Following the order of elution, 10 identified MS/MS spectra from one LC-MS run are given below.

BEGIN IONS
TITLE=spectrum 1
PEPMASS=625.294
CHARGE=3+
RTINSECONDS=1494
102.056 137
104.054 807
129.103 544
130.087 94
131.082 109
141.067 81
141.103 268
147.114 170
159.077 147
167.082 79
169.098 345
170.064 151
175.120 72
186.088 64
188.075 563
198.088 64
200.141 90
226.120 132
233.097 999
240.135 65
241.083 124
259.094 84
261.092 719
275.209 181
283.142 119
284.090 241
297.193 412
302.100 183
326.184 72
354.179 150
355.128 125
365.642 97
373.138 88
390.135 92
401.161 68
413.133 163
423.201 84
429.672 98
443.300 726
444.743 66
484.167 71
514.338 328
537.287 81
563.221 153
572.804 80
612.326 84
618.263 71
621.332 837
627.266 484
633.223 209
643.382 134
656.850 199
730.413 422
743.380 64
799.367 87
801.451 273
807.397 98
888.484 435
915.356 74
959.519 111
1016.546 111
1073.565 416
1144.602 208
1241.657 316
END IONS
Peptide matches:
#1 MEEGDAPAGGASASEAPAKK: 99%
Matched peaks: 147.114 [y_1], 275.209 [y_2], 443.300 [y_4], 514.338 [y_5], 643.382 [y_6], 730.413 [y_7], 801.451 [y_8], 888.484 [y_9], 444.743 [y_9^2], 959.519 [y_10], 1016.546 [y_11], 1073.565 [y_12], 537.287 [y_12^2], 1144.602 [y_13], 572.804 [y_13^2], 1241.657 [y_14], 621.332 [y_14^2], 656.850 [y_15^2], 807.397 [y_18^2], 261.092 [b_2], 390.135 [b_3], 633.223 [b_6], 915.356 [b_10], 129.103 [y_1-H2O], 130.087 [y_1-NH3], 612.326 [y_14-H2O^2], 233.097 [a_2], 131.082 [AS-CO internal], 141.067 [AS-H2O internal], 141.103 [AP-CO internal], 159.077 [AS internal], 169.098 [AP internal], 186.088 [AGG internal], 200.141 [AK internal], 226.120 [PAG internal], 240.135 [APA internal], 241.083 [EE-H2O internal], 259.094 [EE internal], 283.142 [PAGG internal], 284.090 [EGD-H2O internal], 297.193 [PAK internal], 302.100 [EGD internal], 354.179 [PAGGA internal], 373.138 [EGDA internal], 102.056 [imm E], 104.054 [imm M]

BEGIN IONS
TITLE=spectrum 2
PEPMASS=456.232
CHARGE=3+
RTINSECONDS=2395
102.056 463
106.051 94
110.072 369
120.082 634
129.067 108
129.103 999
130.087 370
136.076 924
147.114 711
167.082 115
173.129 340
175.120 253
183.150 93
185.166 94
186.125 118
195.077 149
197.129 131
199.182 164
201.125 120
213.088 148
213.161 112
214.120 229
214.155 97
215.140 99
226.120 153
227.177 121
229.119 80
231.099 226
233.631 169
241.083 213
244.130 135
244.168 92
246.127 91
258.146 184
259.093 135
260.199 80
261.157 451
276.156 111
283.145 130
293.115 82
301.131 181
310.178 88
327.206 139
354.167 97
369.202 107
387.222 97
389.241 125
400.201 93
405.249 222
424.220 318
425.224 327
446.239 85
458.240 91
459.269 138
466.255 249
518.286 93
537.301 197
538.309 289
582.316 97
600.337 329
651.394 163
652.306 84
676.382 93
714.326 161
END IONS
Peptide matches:
#1 LKADEEYEIEK: 90%
Matched peaks: 147.114 [y_1], 276.156 [y_2], 389.241 [y_3], 518.286 [y_4], 129.103 [y_1-H2O], 130.087 [y_1-NH3], 258.146 [y_2-H2O], 102.056 [imm E], 136.076 [imm Y]

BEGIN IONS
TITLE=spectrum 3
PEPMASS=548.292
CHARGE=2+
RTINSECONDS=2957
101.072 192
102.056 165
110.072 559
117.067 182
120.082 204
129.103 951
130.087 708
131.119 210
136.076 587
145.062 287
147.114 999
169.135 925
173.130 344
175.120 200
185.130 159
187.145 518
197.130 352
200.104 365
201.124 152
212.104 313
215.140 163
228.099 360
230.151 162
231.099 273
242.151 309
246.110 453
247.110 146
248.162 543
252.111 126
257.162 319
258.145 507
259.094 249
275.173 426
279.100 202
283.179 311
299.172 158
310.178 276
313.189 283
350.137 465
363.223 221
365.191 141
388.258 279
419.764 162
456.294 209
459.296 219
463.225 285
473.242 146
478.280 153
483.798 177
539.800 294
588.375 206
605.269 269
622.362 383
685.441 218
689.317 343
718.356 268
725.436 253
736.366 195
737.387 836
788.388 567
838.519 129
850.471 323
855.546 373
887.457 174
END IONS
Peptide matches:
#1 SGTLDYAIQK: 99%
Matched peaks: 147.114 [y_1], 275.173 [y_2], 388.258 [y_3], 459.296 [y_4], 622.362 [y_5], 737.387 [y_6], 850.471 [y_7], 145.062 [b_2], 246.110 [b_3], 129.103 [y_1-H2O], 130.087 [y_1-NH3], 257.162 [y_2-H2O], 258.145 [y_2-NH3], 228.099 [b_3-H2O], 117.067 [a_2], 313.189 [AIQ internal], 350.137 [DYA internal], 101.072 [imm Q], 136.076 [imm Y]

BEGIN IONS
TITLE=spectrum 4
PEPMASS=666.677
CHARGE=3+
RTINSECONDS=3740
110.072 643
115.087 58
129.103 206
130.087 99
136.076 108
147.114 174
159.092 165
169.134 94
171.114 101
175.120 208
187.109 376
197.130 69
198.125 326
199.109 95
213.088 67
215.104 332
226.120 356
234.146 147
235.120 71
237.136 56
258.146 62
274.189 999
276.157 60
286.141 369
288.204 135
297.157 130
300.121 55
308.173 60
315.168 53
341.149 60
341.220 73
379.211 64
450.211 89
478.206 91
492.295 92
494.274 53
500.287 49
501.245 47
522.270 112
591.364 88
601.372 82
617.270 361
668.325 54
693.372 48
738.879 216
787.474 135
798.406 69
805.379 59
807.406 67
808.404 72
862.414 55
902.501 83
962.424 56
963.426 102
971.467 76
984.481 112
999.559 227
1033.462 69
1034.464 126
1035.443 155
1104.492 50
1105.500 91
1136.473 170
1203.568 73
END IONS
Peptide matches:
#1 DVAVHPENHPDSVLVDVR: 99%
Matched peaks: 175.120 [y_1], 274.189 [y_2], 601.372 [y_5], 787.474 [y_7], 902.501 [y_8], 999.559 [y_9], 500.287 [y_9^2], 738.879 [y_13^2], 807.406 [y_14^2], 215.104 [b_2], 286.141 [b_3], 522.270 [b_5], 862.414 [b_8], 798.406 [y_14-H2O^2], 187.109 [a_2], 258.146 [a_3], 494.274 [a_5], 171.114 [VA internal], 213.088 [PD internal], 235.120 [HP internal], 237.136 [VH internal], 300.121 [PDS internal], 308.173 [AVH internal], 341.149 [PEN internal], 478.206 [HPEN internal], 110.072 [imm H]

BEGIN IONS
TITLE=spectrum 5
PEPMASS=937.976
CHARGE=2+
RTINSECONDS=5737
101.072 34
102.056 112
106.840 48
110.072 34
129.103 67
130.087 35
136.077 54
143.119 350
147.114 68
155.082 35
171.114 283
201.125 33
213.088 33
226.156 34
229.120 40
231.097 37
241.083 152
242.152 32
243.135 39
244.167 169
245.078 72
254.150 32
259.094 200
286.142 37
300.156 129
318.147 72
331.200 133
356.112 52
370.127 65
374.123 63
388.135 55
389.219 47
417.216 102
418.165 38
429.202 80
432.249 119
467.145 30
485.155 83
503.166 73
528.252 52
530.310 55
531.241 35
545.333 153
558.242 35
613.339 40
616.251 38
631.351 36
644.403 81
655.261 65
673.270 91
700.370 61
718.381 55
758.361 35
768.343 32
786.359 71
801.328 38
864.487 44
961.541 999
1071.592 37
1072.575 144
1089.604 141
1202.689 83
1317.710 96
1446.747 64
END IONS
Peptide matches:
#1 GIEEEDLQPGYVLTSPK: 99%
Matched peaks: 147.114 [y_1], 244.167 [y_2], 331.200 [y_3], 432.249 [y_4], 545.333 [y_5], 644.403 [y_6], 864.487 [y_8], 961.541 [y_9], 1089.604 [y_10], 1202.689 [y_11], 1317.710 [y_12], 1446.747 [y_13], 171.114 [b_2], 300.156 [b_3], 429.202 [b_4], 558.242 [b_5], 673.270 [b_6], 786.359 [b_7], 129.103 [y_1-H2O], 130.087 [y_1-NH3], 226.156 [y_2-H2O], 1071.592 [y_10-H2O], 1072.575 [y_10-NH3], 655.261 [b_6-H2O], 768.343 [b_7-H2O], 143.119 [a_2], 758.361 [a_7], 155.082 [PG internal], 201.125 [DL-CO internal], 229.120 [DL internal], 231.097 [EE-CO internal], 241.083 [EE-H2O internal], 242.152 [LQ internal], 243.135 [IE internal], 245.078 [ED internal], 259.094 [EE internal], 286.142 [TSP internal], 318.147 [PGY internal], 356.112 [EED-H2O internal], 370.127 [EEE-H2O internal], 374.123 [EED internal], 388.135 [EEE internal], 417.216 [PGYV internal], 503.166 [EEED internal], 631.351 [PGYVLT internal], 101.072 [imm Q], 102.056 [imm E], 136.077 [imm Y]

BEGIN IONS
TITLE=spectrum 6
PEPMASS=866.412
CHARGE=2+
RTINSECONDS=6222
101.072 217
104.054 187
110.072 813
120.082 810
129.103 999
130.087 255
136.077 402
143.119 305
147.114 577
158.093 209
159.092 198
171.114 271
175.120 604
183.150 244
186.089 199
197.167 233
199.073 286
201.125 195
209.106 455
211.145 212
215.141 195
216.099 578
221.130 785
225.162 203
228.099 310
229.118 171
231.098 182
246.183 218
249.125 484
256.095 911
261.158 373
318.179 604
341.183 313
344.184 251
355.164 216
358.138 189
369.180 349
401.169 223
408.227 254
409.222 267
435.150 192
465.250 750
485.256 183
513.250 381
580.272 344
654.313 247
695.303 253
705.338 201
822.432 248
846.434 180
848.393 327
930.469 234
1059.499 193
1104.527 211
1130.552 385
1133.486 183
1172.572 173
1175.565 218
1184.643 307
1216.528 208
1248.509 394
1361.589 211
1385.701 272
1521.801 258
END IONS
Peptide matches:
#1 SQMPLAGNIDGLDMGGR: 90%
Matched peaks: 175.120 [y_1], 705.338 [y_7], 1104.527 [y_11], 1175.565 [y_12], 1385.701 [y_14], 216.099 [b_2], 158.093 [y_1-NH3], 199.073 [b_2-NH3], 101.072 [imm Q], 104.054 [imm M]

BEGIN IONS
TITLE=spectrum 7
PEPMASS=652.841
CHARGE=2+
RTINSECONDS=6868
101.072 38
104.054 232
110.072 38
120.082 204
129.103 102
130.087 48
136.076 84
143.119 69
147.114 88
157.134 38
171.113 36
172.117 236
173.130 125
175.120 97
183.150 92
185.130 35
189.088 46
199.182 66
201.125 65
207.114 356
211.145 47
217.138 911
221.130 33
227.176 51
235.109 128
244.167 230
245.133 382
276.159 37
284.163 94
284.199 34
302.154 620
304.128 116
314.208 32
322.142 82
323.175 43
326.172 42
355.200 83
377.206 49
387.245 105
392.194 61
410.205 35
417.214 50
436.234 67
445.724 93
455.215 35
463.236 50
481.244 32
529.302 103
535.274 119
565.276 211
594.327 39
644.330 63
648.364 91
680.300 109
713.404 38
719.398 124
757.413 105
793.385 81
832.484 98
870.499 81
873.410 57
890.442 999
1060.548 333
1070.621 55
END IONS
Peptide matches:
#1 MIGLPLDENFR: 99%
Matched peaks: 175.120 [y_1], 436.234 [y_3], 565.276 [y_4], 680.300 [y_5], 793.385 [y_6], 890.442 [y_7], 445.724 [y_7^2], 1060.548 [y_9], 245.133 [b_2], 302.154 [b_3], 873.410 [y_7-NH3], 217.138 [a_2], 644.330 [prec-NH3^2], 143.119 [IG-CO internal], 171.113 [IG internal], 183.150 [LP-CO internal], 211.145 [LP internal], 284.199 [IGL internal], 326.172 [PLD internal], 455.215 [PLDE internal], 104.054 [imm M], 120.082 [imm F]

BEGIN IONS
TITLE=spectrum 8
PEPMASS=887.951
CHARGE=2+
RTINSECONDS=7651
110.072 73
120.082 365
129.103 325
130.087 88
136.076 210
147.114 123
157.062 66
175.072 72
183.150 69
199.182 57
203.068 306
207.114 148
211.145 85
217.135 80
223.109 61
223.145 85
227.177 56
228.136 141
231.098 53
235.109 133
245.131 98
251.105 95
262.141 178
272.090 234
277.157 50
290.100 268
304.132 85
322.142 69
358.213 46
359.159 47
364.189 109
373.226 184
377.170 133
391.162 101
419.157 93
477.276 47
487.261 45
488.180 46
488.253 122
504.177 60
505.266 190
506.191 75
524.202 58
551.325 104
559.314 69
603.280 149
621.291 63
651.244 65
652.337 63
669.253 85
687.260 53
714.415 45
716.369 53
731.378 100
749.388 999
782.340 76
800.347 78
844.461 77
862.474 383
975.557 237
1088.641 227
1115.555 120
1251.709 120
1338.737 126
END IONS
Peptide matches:
#1 SDSFSYLILPFKDDK: 99%
Matched peaks: 147.114 [y_1], 262.141 [y_2], 377.170 [y_3], 505.266 [y_4], 652.337 [y_5], 749.388 [y_6], 862.474 [y_7], 975.557 [y_8], 1088.641 [y_9], 1251.709 [y_10], 1338.737 [y_11], 203.068 [b_2], 290.100 [b_3], 524.202 [b_5], 687.260 [b_6], 800.347 [b_7], 129.103 [y_1-H2O], 130.087 [y_1-NH3], 359.159 [y_3-H2O], 731.378 [y_6-H2O], 844.461 [y_7-H2O], 272.090 [b_3-H2O], 419.157 [b_4-H2O], 506.191 [b_5-H2O], 669.253 [b_6-H2O], 782.340 [b_7-H2O], 175.072 [a_2], 183.150 [LP-CO internal], 199.182 [LI-CO internal], 207.114 [SF-CO internal], 211.145 [LP internal], 217.135 [PF-CO internal], 223.109 [SY-CO internal], 227.177 [LI internal], 235.109 [SF internal], 245.131 [PF internal], 251.105 [SY internal], 277.157 [YL internal], 304.132 [SFS-H2O internal], 322.142 [SFS internal], 358.213 [LPF internal], 364.189 [SYL internal], 373.226 [PFK internal], 477.276 [SYLI internal], 488.253 [PFKD internal], 603.280 [PFKDD internal], 120.082 [imm F], 136.076 [imm Y]

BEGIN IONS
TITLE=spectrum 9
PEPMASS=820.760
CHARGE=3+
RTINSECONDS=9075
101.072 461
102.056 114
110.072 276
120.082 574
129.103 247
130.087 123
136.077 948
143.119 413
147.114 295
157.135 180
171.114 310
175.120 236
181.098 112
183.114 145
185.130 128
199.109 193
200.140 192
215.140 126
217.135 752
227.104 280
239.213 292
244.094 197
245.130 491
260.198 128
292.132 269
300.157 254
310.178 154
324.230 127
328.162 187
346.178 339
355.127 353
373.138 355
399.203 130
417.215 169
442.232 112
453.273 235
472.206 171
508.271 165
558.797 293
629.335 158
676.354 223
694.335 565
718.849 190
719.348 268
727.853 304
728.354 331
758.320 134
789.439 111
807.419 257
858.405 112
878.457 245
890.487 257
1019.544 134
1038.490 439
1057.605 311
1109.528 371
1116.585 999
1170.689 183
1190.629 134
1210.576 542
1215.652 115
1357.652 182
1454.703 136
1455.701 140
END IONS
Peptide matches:
#1 GIEAAGGVADIYQVPETLSDDVLK: 90%
Matched peaks: 147.114 [y_1], 260.198 [y_2], 676.354 [y_6], 789.439 [y_7], 890.487 [y_8], 1116.585 [y_10], 558.797 [y_10^2], 1215.652 [y_11], 171.114 [b_2], 300.157 [b_3], 442.232 [b_5], 129.103 [y_1-H2O], 130.087 [y_1-NH3], 143.119 [a_2], 101.072 [imm Q], 102.056 [imm E], 136.077 [imm Y]

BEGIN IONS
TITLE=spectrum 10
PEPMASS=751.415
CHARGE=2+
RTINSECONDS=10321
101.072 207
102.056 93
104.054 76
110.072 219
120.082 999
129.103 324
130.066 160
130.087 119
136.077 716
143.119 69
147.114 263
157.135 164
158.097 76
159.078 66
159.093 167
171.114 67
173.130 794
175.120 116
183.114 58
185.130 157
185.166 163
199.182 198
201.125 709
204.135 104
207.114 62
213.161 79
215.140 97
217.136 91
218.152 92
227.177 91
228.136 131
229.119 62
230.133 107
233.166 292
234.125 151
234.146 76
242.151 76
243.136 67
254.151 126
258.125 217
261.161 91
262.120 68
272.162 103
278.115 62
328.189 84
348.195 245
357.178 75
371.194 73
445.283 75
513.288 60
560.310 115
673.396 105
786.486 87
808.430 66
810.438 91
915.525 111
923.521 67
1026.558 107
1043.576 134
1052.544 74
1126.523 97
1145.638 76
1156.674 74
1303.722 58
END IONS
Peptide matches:
#1 WAVSEAVELGIISK: 90%
Matched peaks: 147.114 [y_1], 234.146 [y_2], 1145.638 [y_11], 258.125 [b_2], 129.103 [y_1-H2O], 130.087 [y_1-NH3], 230.133 [a_2], 102.056 [imm E], 159.093 [imm W]

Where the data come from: This one is from Candida albicans. Proteolytic enzyme: trypsin. Note that the data were acquired on LTQ Orbitrap Elite with HCD fragmentation.